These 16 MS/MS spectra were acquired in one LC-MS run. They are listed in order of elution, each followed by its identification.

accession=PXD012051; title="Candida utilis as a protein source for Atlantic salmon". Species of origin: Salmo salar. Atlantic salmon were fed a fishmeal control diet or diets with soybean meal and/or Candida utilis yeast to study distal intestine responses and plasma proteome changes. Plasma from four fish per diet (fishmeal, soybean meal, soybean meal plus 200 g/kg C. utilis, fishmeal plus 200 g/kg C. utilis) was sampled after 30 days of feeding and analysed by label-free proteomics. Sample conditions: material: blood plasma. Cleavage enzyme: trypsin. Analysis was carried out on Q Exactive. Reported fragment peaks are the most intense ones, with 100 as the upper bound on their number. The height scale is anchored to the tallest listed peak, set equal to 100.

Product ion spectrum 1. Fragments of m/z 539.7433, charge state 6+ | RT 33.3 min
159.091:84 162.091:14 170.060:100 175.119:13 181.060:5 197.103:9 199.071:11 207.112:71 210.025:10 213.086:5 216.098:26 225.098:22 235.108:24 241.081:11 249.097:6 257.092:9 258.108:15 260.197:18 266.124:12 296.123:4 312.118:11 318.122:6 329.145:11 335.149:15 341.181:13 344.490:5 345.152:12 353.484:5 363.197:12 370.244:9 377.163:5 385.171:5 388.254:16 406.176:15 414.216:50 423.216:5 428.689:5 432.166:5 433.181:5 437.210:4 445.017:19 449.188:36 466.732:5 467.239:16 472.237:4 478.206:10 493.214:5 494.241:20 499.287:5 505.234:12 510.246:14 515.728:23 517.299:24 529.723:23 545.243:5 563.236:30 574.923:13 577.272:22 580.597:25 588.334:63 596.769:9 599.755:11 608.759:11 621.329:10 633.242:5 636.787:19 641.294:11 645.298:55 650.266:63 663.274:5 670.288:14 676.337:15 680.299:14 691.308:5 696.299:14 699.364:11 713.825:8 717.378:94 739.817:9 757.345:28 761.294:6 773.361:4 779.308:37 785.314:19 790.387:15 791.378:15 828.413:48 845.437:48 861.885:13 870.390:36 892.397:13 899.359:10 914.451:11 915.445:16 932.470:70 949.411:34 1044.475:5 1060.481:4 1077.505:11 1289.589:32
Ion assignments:
  175.119 y1
  335.149 y2
  449.188 y3
  225.098 y3++
  563.236 y4
  650.266 y5
  779.308 y6
  892.397 y7
  949.411 y8
  1077.505 y9
  596.769 y10++
  1289.589 y11
  645.298 y11++
  713.825 y12++
  757.345 y13++
  505.234 y13+++
  870.390 y15++
  580.597 y15+++
  1044.475 y18++
  318.122 y2-NH3
  432.166 y3-NH3
  633.242 y5-NH3
  761.294 y6-H2O
  1060.481 y9-NH3
  636.787 y11-NH3++
  861.885 y15-NH3++
  529.723 b9-NH3++
  608.759 b11-NH3++
  341.181 int. PDK
  663.274 int. PESHPD
  159.091 W immonium
Candidates, best first:
  WSSQSPHQHASFNPESHPDKGLESNNC[+57.0215]R (0.99)
Elemental formula: C135H197N45O47S | Backbone bonds with an ion: 15 of 27 | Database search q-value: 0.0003

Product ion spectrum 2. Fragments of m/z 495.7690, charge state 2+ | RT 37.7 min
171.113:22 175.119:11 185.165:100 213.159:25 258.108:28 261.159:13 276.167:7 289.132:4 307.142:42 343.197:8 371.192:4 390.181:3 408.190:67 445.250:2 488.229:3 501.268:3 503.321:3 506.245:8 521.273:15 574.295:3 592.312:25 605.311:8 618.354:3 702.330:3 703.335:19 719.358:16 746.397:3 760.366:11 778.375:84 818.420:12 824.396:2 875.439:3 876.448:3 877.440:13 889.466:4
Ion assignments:
  307.142 y2
  408.190 y3
  521.273 y4
  592.312 y5
  778.375 y7
  877.440 y8
  213.159 b2
  289.132 y2-H2O
  390.181 y3-H2O
  574.295 y5-H2O
  760.366 y7-H2O
  185.165 a2
  258.108 int. GEA
  371.192 int. GEAI
Candidates, best first:
  LVGEAITC[+57.0215]K (0.99)
Elemental formula: C42H75N11O14S | Backbone bonds with an ion: 6 of 8 | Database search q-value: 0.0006

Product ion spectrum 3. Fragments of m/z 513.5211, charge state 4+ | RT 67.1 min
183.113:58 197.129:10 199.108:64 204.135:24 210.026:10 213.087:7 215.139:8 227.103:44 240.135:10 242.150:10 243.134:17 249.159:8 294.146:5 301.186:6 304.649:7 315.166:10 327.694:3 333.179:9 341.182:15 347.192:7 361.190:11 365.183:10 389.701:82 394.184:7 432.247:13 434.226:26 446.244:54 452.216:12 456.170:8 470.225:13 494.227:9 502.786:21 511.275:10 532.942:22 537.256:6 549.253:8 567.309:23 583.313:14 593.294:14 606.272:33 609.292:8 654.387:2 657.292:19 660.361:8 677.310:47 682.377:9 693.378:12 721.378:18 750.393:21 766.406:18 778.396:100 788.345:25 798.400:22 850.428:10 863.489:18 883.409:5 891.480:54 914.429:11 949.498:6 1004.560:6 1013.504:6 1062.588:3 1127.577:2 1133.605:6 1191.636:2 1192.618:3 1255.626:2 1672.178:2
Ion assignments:
  204.135 y2
  333.179 y3
  434.226 y4
  549.253 y5
  606.272 y6
  677.310 y7
  537.256 b5
  304.649 b6++
  721.378 b7
  361.190 b7++
  778.396 b8
  389.701 b8++
  891.480 b9
  446.244 b9++
  1004.560 b10
  502.786 b10++
  1133.605 b11
  567.309 b11++
  315.166 y3-H2O
  788.345 y8-NH3
  394.184 y8-H2O++
  693.378 a7
  863.489 a9
  215.139 int. LE-CO
  242.150 int. LQ
  243.134 int. LE
Candidates, best first:
  HRGDAAIGILELQAGDTEGK (0.90)
Elemental formula: C86H143N27O31 | Backbone bonds with an ion: 13 of 19 | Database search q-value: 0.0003

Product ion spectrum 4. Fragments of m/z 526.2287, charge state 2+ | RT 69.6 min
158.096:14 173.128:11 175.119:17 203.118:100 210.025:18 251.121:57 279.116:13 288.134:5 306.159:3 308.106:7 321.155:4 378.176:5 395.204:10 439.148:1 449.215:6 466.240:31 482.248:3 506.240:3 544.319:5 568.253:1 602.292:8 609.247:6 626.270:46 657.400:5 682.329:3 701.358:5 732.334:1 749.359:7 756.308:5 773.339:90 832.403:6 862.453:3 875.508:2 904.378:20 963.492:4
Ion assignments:
  175.119 y1
  395.204 y3
  466.240 y4
  626.270 y5
  773.339 y6
  904.378 y7
  279.116 b2
  321.155 y2-NH3
  378.176 y3-NH3
  449.215 y4-NH3
  609.247 y5-NH3
  756.308 y6-NH3
  251.121 a2
  308.106 int. FC[+57.0215]
  439.148 int. MFC[+57.0215]
Candidates, best first:
  FMFC[+57.0215]AGYR (0.99)
Elemental formula: C48H66N12O11S2 | Backbone bonds with an ion: 6 of 7 | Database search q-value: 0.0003

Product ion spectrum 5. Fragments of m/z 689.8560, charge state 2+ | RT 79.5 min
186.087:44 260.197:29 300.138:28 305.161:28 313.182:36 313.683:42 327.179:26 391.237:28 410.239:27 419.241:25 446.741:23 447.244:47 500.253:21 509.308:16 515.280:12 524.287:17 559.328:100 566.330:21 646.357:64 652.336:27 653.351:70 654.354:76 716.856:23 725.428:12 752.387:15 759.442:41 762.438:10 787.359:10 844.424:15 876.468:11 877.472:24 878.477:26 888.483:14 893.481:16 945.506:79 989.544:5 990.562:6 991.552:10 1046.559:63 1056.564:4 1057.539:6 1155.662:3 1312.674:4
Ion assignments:
  260.197 y2
  391.237 y3
  559.328 y5
  646.357 y6
  759.442 y7
  888.483 y8
  945.506 y9
  1046.559 y10
  186.087 b3
  652.336 y13-H2O++
  300.138 int. PAM
Candidates, best first:
  GGAFTGEISPAMIK (0.99)
Elemental formula: C61H99N15O19S | Backbone bonds with an ion: 9 of 13 | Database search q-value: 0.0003

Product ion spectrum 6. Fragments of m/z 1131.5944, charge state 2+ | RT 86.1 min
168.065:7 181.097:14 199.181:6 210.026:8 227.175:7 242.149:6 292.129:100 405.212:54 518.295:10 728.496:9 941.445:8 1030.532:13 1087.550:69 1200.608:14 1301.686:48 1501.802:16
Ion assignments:
  1030.532 y9
  1087.550 y10
  1301.686 y12
  1501.802 y14
  292.129 b2
  405.212 b3
  518.295 b4
  199.181 int. LL-CO
  227.175 int. LL
  242.149 int. QL
Candidates, best first:
  YQLLQDTVTLGPANSYHTLK (0.90)
Elemental formula: C102H160N26O32 | Backbone bonds with an ion: 7 of 19 | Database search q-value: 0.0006

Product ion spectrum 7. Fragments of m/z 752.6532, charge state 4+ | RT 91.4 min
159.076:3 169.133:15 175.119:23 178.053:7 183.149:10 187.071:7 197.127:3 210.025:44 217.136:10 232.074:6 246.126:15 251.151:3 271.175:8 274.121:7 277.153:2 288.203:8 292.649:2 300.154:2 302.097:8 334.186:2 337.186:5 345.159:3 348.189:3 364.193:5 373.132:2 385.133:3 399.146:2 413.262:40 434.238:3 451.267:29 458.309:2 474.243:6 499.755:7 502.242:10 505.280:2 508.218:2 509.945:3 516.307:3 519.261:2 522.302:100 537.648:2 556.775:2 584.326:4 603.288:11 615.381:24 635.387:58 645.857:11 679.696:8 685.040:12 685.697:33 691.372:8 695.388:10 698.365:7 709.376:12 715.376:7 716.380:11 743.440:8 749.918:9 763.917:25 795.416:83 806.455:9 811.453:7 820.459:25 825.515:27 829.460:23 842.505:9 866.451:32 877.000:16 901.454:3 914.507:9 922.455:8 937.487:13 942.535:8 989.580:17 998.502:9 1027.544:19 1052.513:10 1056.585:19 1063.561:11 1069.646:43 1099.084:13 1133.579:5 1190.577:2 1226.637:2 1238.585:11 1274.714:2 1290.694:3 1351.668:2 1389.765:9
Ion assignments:
  175.119 y1
  288.203 y2
  451.267 y3
  522.302 y4
  635.387 y5
  795.416 y6
  866.451 y7
  937.487 y8
  1052.513 y9
  1238.585 y11
  1351.668 y12
  519.261 b5
  271.175 y2-NH3
  434.238 y3-NH3
  505.280 y4-NH3
  364.193 b4-H2O
  502.242 b5-NH3
  603.288 b6-NH3
  715.376 b7-H2O
  716.380 b7-NH3
  829.460 b8-NH3
  942.535 b9-NH3
  1056.585 b10-NH3
  1290.694 b12-NH3
  645.857 b12-NH3++
  1389.765 b13-NH3
  695.388 b13-NH3++
  763.917 b14-NH3++
  820.459 b15-NH3++
  877.000 b16-NH3++
  1027.544 b19-NH3++
  159.076 int. GE-CO
  169.133 int. PV-CO
  187.071 int. GE
  197.127 int. PV
  232.074 int. AC[+57.0215]
  246.126 int. C[+57.0215]I-CO
  251.151 int. HL
  274.121 int. C[+57.0215]I
  277.153 int. YI
  300.154 int. IGE
  302.097 int. GED
  334.186 int. PVH
  345.159 int. AC[+57.0215]I
  348.189 int. IAY
  373.132 int. GEDA
  508.218 int. C[+57.0215]IAY
  584.326 int. PHVHL
Candidates, best first:
  QGPVHTILLNPHVHLIGEDAAC[+57.0215]IAYIR (0.90)
Elemental formula: C135H215N39O37S | Backbone bonds with an ion: 12 of 26 | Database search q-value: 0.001

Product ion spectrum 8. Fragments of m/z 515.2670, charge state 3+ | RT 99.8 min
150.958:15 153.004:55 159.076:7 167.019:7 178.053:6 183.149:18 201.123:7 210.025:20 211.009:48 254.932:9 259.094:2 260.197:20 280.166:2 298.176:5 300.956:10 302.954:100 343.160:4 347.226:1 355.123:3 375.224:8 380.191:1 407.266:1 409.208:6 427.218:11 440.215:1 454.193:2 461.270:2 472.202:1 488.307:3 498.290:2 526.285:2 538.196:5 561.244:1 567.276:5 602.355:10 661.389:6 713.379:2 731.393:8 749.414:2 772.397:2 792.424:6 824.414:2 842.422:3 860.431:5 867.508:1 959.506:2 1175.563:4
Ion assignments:
  260.197 y2
  375.224 y3
  488.307 y4
  602.355 y5
  731.393 y6
  860.431 y7
  959.506 y8
  159.076 b2
  713.379 y6-H2O
  842.422 y7-H2O
  567.276 b6-H2O
  772.397 precursor++
Candidates, best first:
  GTPLSEVEENLDLK (0.99)
Elemental formula: C66H110N16O26 | Backbone bonds with an ion: 8 of 13 | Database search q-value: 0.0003

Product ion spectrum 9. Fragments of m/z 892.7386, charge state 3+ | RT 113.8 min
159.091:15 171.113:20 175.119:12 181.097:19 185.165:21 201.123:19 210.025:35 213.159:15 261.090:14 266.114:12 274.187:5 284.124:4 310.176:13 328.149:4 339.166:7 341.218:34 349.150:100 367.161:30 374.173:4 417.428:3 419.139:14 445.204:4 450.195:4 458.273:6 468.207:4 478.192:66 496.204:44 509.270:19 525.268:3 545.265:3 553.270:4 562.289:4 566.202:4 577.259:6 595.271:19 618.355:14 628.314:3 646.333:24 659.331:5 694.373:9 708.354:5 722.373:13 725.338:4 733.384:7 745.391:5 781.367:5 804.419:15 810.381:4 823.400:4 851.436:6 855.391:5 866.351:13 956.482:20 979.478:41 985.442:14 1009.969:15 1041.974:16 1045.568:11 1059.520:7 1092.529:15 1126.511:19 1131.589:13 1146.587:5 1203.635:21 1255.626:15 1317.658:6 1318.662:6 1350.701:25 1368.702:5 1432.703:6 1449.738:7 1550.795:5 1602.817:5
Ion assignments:
  310.176 y2
  509.270 y4
  646.333 y5
  745.391 y6
  1131.589 y10
  1317.658 y11
  659.331 y11++
  1432.703 y12
  781.367 y13++
  266.114 b3
  367.161 b4
  496.204 b5
  595.271 b6
  708.354 b7
  855.391 b8
  349.150 b4-H2O
  478.192 b5-H2O
  577.259 b6-H2O
  339.166 a4
  468.207 a5
  328.149 int. PTE
  159.091 W immonium
  1318.662 y11 iso1
Candidates, best first:
  [-17.0265]-QGPTEVLM[+15.9949]EMEDWSGNKVHAQYK (0.90)
  [-17.0265]-QGPTEVLMEM[+15.9949]EDWSGNKVHAQYK (0.05)
The doubt is over which residue is modified.
Elemental formula: C116H174N30O39S2 | Backbone bonds with an ion: 14 of 22 | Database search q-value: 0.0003

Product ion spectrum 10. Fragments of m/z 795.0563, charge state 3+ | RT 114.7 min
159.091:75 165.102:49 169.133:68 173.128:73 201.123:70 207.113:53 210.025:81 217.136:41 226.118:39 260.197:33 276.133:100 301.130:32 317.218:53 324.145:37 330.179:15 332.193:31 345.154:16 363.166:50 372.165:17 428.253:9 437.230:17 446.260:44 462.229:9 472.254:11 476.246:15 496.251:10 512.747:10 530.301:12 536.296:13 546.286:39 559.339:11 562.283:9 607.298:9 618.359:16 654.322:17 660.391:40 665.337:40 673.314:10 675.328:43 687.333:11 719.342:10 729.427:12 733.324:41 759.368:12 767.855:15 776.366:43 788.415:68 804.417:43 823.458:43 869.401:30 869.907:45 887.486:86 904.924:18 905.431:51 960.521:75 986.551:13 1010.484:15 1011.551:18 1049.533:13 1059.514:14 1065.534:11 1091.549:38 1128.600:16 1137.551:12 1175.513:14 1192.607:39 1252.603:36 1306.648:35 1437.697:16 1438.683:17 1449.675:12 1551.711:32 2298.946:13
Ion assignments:
  260.197 y2
  317.218 y3
  446.260 y4
  559.339 y5
  660.391 y6
  823.458 y7
  960.521 y8
  1091.549 y9
  546.286 y9++
  1192.607 y10
  1306.648 y11
  1437.697 y12
  719.342 y12++
  1551.711 y13
  776.366 y13++
  869.401 y14++
  904.924 y15++
  201.123 b2
  476.246 b4
  428.253 y4-H2O
  472.254 y8-NH3++
  767.855 y13-NH3++
  330.179 b3-H2O
  1059.514 b9-H2O
  173.128 a2
  345.154 int. SFQ-H2O
  363.166 int. SFQ
  372.165 int. AWN
  159.091 W immonium
  869.907 y14++ iso1
Candidates, best first:
  LSFQVAWNMNTMHYTIEGLK (0.99)
Elemental formula: C108H163N27O30S2 | Backbone bonds with an ion: 16 of 19 | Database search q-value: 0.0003

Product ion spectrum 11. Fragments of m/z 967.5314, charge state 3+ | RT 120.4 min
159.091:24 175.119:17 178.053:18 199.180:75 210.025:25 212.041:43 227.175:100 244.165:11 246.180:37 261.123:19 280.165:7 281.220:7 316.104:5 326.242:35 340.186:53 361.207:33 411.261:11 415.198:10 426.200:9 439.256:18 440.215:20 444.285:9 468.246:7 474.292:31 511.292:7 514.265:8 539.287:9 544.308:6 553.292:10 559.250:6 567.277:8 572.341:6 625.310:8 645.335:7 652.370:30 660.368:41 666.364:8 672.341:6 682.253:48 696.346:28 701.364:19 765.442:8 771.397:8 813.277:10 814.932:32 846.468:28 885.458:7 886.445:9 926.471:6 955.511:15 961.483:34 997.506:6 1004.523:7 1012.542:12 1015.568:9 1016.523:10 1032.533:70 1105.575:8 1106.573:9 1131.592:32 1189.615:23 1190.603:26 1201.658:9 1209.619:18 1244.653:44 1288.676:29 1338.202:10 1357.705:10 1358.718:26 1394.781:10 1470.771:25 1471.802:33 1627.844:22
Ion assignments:
  246.180 y2
  361.207 y3
  474.292 y4
  660.368 y5
  846.468 y7
  961.483 y8
  1032.533 y9
  1131.592 y10
  1470.771 y13
  227.175 b2
  326.242 b3
  652.370 b5
  765.442 b6
  1201.658 b10
  199.180 a2
  340.186 int. PEL
  415.198 int. WID
  426.200 int. VYY
  439.256 int. PELV
  440.215 int. YYI
  514.265 int. VWID
  539.287 int. LVYY
  159.091 W immonium
Candidates, best first:
  LLVYYILHGEKTPELVADSVWIDVK (0.99)
Elemental formula: C138H214N30O38 | Backbone bonds with an ion: 14 of 24 | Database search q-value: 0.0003

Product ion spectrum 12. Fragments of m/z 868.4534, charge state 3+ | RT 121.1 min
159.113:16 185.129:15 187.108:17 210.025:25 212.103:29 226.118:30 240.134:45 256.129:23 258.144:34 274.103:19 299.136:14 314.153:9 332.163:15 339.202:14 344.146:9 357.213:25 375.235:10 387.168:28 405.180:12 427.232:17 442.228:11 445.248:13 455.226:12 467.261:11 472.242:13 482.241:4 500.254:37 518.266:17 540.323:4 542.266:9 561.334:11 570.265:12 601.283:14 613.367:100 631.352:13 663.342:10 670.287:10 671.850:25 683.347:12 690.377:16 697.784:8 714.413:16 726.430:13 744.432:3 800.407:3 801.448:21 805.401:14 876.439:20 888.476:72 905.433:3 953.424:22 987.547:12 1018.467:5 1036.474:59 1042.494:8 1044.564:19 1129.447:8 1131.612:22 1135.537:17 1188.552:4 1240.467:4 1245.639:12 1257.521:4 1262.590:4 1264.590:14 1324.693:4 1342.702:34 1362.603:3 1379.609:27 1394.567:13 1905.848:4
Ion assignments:
  613.367 y5
  714.413 y6
  801.448 y7
  888.476 y8
  987.547 y9
  1044.564 y10
  1131.612 y11
  1245.639 y12
  1342.702 y13
  671.850 y13++
  187.108 b2
  405.180 b4
  518.266 b5
  631.352 b6
  744.432 b7
  258.144 y2-NH3
  1324.693 y13-H2O
  663.342 y13-NH3++
  256.129 b3-H2O
  387.168 b4-H2O
  500.254 b5-H2O
  726.430 b7-H2O
  159.113 a2
  212.103 int. PN
  226.118 int. PQ
  274.103 int. TDG
  299.136 int. PNS
  314.153 int. SMI-H2O
  332.163 int. SMI
  339.202 int. PQI
  445.248 int. SMII
  455.226 int. PNSGV
  467.261 int. PQIQ
Candidates, best first:
  SVSMIILLTDGMPNSGVSSTPQIQK (0.99)
Elemental formula: C111H191N29O38S2 | Backbone bonds with an ion: 14 of 24 | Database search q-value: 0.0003

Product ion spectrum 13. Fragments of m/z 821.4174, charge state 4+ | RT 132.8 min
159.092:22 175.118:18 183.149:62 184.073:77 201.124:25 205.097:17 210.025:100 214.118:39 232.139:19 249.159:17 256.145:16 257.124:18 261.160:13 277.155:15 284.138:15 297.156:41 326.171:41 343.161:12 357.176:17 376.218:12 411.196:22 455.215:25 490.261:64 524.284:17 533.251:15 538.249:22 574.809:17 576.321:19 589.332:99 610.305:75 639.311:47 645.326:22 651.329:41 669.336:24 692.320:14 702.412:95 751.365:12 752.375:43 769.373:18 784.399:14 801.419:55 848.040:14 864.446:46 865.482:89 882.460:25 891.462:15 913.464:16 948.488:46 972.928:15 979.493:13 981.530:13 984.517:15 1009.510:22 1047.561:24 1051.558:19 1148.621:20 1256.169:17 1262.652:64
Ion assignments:
  376.218 y4
  490.261 y5
  589.332 y6
  702.412 y7
  865.482 y8
  1051.558 y9
  1148.621 y10
  574.809 y10++
  1262.652 y12
  214.118 b2
  769.373 b7
  882.460 b8
  979.493 b9
  752.375 y14-H2O++
  751.365 b7-H2O
  864.446 b8-H2O
  257.124 int. NAA
  297.156 int. PAQ
  326.171 int. PID
  343.161 int. NID
  357.176 int. DIQ
  411.196 int. PAQN
  455.215 int. PIDE
  524.284 int. PAQNI
  639.311 int. PAQNID
  159.092 W immonium
Candidates, best first:
  VNPIDETLPAQNIDIQQMGGPWYLVNAASK (0.90)
Elemental formula: C146H228N38O46S | Backbone bonds with an ion: 12 of 29 | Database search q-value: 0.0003

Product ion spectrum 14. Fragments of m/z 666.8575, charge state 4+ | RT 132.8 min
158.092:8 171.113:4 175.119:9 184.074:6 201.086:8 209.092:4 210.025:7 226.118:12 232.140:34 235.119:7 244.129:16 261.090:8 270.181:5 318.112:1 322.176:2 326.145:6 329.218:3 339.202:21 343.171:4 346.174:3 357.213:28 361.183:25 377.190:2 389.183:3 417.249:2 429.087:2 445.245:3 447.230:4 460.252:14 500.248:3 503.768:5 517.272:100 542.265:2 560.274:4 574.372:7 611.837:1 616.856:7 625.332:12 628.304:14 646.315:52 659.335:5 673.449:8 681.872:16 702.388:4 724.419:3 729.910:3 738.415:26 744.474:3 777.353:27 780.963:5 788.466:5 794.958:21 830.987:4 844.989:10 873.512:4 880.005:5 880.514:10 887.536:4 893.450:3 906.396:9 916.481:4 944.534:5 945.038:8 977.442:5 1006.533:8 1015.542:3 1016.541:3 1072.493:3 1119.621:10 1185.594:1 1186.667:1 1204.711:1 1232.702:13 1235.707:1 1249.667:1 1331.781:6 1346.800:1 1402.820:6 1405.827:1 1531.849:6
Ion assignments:
  175.119 y1
  232.140 y2
  361.183 y3
  460.252 y4
  517.272 y5
  646.315 y6
  777.353 y7
  389.183 y7++
  906.396 y8
  977.442 y9
  244.129 b2
  357.213 b3
  702.388 b6
  916.481 b8
  1015.542 b9
  1249.667 b11
  625.332 b11++
  681.872 b12++
  738.415 b13++
  794.958 b14++
  880.005 b16++
  944.534 b17++
  158.092 y1-NH3
  343.171 y3-H2O
  500.248 y5-NH3
  628.304 y6-H2O
  226.118 b2-H2O
  339.202 b3-H2O
  729.910 b13-NH3++
  329.218 a3
  171.113 int. VA
  201.086 int. AE
  235.119 int. PH
  261.090 int. EM
  318.112 int. MEG
  346.174 int. PTF
  445.245 int. PTFV
  560.274 int. PTFVD
  574.372 int. PHLLL
  659.335 int. PTFVDV
  945.038 b17++ iso1
  1016.541 b9 iso1
Candidates, best first:
  DKLPTFVDVPHLLLVAEMEGVEGR (0.99)
Elemental formula: C120H194N30O36S | Backbone bonds with an ion: 18 of 23 | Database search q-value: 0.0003

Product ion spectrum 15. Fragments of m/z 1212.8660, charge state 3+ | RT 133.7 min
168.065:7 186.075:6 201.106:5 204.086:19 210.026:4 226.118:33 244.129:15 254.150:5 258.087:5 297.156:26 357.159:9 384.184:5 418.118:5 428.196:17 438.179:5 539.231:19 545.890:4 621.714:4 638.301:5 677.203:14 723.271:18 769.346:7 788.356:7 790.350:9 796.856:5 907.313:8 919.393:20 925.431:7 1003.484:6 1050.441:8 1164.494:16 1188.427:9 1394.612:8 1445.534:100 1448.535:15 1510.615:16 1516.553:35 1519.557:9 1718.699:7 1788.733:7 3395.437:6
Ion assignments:
  438.179 y3
  539.231 y4
  638.301 y5
  769.346 y6
  1445.534 y12
  723.271 y12++
  1516.553 y13
  357.159 b3
  428.196 b4
  790.350 b7
  919.393 b8
  1050.441 b9
  1164.494 b11
  1394.612 b13
  925.431 b17++
  201.106 a2
  226.118 int. PQ
  244.129 int. DK
  297.156 int. PQA
  418.118 int. PC[+57.0215]C[+57.0215]
  677.203 int. PC[+57.0215]C[+57.0215]SGD
Candidates, best first:
  MPQASFQEMGGMVDKIVATVAPC[+57.0215]C[+57.0215]SGDMVTC[+57.0215]MK (0.90)
Elemental formula: C149H246N40O49S8 | Backbone bonds with an ion: 14 of 32 | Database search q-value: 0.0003

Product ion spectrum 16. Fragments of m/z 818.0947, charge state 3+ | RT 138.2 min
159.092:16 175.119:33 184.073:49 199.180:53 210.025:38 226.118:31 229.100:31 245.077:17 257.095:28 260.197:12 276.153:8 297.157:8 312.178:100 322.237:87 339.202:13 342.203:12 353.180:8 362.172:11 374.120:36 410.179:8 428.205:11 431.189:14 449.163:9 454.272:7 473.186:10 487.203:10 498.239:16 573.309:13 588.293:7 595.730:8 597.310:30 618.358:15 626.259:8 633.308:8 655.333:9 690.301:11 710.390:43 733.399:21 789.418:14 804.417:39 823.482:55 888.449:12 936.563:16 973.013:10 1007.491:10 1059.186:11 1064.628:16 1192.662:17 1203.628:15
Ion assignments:
  175.119 y1
  312.178 y2
  498.239 y4
  597.310 y5
  710.390 y6
  823.482 y7
  936.563 y8
  1064.628 y9
  1192.662 y10
  342.203 b3
  410.179 y3-NH3
  199.180 a2
  374.120 int. DEE
  449.163 int. FEGD
  473.186 int. DEEV
  487.203 int. LDEE
Candidates, best first:
  ILDEEVFEGDIQQLLIVADHR (0.99)
Elemental formula: C109H174N28O36 | Backbone bonds with an ion: 10 of 20 | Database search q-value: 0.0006